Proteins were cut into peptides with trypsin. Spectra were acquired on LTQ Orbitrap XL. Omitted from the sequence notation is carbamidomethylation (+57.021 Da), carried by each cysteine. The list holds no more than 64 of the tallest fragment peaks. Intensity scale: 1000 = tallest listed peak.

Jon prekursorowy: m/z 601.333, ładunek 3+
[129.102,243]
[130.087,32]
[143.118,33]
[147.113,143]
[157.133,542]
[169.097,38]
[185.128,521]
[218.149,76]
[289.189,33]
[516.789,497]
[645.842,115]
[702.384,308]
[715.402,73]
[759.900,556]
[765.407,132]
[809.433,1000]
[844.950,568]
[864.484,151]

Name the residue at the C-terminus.
That is lysine (K).

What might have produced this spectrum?
LAVDIQQRYPLSEAAK
Confidence in the match: 99%
Next best: none

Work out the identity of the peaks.
129.10 y1-H2O+; 130.09 y1-NH3+; 147.11 y1+; 157.13 a2+; 185.13 b2+; 218.15 y2+; 289.19 y3+; 645.84 y11++; 702.38 y12++; 715.40 y7+; 759.90 y13++; 809.43 y14++; 844.95 y15++